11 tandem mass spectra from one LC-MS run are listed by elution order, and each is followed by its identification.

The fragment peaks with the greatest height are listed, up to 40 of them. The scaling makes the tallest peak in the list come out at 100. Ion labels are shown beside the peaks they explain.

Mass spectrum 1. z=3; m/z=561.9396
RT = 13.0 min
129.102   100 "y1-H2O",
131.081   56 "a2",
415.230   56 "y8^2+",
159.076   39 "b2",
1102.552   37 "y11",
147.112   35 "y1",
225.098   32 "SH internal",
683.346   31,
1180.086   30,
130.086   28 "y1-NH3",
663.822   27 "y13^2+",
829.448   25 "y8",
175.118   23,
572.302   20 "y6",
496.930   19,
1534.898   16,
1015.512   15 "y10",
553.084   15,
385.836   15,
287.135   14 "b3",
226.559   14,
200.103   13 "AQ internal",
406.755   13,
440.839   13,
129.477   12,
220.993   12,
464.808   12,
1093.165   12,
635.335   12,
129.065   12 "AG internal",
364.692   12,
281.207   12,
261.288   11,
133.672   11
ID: SAQASHSADTRPAGAEK
Estimated confidence: 0.99
Could also be: none
Measured neutral mass: 1682.797 Da

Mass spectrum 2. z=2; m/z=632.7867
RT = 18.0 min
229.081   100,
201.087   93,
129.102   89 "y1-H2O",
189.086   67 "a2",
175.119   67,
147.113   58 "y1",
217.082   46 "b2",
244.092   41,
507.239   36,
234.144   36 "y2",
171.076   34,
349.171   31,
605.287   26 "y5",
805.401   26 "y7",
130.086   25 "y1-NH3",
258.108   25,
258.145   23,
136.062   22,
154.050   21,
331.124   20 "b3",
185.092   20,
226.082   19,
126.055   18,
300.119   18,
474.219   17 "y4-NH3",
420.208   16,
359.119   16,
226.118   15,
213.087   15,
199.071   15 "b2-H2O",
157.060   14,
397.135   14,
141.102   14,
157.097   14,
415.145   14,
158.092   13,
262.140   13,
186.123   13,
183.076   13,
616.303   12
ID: SENESLNQESK
Estimated confidence: 0.99
Could also be: none
Measured neutral mass: 1263.559 Da

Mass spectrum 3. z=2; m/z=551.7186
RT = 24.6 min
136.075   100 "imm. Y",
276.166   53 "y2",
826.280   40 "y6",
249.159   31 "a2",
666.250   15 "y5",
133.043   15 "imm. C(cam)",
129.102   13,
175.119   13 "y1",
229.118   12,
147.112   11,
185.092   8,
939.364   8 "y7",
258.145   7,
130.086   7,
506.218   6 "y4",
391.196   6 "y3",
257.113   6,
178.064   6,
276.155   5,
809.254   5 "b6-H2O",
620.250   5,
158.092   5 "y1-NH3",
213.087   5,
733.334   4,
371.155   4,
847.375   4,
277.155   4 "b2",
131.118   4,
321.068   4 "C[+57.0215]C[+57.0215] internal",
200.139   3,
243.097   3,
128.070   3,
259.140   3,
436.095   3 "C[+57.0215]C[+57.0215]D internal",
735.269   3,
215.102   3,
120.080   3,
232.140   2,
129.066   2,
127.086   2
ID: YLC[+57.0215]C[+57.0215]DDTR
Estimated confidence: 0.99
Could also be: none
Measured neutral mass: 1101.423 Da

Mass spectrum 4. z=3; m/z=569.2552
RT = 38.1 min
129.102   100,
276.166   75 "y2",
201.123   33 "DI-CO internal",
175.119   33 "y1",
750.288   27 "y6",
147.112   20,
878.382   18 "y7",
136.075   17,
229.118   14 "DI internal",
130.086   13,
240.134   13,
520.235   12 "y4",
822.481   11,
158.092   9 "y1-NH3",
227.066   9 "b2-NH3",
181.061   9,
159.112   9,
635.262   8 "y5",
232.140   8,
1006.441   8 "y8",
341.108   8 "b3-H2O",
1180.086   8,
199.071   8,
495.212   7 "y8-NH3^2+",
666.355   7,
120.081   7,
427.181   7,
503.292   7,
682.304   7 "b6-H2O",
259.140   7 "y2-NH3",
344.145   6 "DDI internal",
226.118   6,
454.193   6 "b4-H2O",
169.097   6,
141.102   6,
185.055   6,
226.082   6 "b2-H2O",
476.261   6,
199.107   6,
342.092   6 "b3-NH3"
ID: QDDIDLQKDDEDTR
Estimated confidence: 0.99
Could also be: none
Measured neutral mass: 1704.744 Da

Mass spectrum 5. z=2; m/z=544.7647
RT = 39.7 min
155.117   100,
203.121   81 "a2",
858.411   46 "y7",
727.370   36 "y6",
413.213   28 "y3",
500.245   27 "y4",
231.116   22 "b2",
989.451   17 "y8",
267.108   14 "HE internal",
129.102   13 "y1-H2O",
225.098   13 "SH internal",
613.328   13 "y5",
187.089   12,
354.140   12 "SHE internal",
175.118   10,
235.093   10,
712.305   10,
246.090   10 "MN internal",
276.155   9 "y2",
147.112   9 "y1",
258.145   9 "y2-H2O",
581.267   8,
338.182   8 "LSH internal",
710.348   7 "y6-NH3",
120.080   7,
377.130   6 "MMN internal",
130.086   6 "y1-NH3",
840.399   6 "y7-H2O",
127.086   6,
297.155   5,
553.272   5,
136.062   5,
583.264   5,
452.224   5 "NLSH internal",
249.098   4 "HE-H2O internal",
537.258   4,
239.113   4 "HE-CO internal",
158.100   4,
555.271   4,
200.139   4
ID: VMMNLSHEK
Estimated confidence: 0.99
Could also be: none
Measured neutral mass: 1087.515 Da

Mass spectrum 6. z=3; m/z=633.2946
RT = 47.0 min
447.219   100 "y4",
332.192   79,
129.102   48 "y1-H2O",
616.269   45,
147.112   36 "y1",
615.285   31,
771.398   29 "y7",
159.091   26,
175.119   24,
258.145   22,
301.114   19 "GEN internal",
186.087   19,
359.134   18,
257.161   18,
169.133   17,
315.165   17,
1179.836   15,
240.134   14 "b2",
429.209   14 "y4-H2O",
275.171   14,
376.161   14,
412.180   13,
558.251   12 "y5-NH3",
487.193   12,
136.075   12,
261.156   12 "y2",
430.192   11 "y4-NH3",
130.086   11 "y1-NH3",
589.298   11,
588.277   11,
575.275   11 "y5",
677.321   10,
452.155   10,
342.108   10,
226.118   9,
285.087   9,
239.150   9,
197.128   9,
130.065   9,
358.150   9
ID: [-17.0265]-QKDDPVANM[+15.9949]EPVQGENK
Estimated confidence: 0.90
Could also be: none
Measured neutral mass: 1896.862 Da

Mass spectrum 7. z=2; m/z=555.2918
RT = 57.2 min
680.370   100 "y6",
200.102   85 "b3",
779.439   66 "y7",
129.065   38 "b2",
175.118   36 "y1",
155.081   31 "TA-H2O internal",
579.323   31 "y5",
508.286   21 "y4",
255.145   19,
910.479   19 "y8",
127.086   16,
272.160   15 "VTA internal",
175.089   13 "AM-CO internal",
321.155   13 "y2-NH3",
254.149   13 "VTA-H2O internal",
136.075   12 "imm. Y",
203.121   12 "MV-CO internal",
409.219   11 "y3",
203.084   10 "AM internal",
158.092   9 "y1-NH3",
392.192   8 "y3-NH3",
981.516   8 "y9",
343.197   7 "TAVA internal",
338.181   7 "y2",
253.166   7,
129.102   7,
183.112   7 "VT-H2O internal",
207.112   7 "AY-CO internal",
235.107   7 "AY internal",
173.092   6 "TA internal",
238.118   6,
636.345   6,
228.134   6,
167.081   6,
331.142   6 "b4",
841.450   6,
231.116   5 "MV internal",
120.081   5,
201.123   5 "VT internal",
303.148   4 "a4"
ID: GAAMVTAVAYR
Estimated confidence: 0.99
Could also be: none
Measured neutral mass: 1108.569 Da

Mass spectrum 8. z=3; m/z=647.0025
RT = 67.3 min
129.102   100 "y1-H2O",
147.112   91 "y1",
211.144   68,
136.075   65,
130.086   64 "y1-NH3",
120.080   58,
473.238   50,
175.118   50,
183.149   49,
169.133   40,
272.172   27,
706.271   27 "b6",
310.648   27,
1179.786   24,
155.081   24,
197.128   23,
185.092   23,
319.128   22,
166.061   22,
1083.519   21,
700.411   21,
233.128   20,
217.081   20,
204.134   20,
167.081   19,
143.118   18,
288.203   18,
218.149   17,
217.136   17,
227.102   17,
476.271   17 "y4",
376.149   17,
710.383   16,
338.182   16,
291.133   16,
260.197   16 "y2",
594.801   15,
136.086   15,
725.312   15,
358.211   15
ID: AC[+57.0215]EHHAPLPSHLISEIK
Estimated confidence: 0.90
Could also be: none
Measured neutral mass: 1937.986 Da

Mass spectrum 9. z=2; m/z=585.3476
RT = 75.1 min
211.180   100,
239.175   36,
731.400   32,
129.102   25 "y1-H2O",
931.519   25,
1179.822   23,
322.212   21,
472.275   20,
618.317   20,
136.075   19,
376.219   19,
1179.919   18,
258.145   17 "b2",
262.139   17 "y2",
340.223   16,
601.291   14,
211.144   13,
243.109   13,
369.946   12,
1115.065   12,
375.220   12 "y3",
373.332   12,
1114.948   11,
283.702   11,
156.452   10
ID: KEQPKALLDK
Estimated confidence: 0.90
Could also be: none
Measured neutral mass: 1168.681 Da

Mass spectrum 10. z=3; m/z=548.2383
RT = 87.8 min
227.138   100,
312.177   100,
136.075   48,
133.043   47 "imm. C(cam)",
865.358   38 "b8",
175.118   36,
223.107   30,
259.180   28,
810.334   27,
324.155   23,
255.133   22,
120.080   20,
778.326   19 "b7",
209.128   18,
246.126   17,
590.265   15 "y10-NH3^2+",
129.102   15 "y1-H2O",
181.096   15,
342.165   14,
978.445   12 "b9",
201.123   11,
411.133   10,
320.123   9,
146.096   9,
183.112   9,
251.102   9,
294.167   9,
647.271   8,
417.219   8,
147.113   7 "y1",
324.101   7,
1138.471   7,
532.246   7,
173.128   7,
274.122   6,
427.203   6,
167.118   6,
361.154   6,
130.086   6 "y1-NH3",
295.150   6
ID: [+42.0106]-ETSSMLSSLNDEC[+57.0215]K
Estimated confidence: 0.90
Could also be: none
Measured neutral mass: 1641.693 Da

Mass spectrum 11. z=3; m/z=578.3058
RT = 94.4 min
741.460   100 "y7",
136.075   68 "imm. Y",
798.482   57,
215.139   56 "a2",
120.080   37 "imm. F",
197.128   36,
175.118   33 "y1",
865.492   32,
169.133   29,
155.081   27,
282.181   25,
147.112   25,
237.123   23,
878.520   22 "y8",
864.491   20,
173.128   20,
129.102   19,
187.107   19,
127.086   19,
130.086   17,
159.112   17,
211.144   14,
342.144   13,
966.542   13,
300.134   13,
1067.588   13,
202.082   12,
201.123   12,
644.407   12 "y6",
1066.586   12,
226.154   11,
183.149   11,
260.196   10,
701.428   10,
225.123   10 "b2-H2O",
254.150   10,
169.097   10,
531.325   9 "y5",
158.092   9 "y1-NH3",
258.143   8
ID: ELTYSNFHPLLVSGR
Estimated confidence: 0.90
Could also be: none
Measured neutral mass: 1731.896 Da

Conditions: The analysed material came from Homo sapiens. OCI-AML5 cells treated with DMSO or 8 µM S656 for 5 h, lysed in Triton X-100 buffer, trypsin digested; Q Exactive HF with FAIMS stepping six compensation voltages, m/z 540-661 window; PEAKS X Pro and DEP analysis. Sample conditions: strain: OCI-AML5; material: cells. The enzyme used for digestion was trypsin. MS/MS on Q Exactive HF, fragmentation by HCD.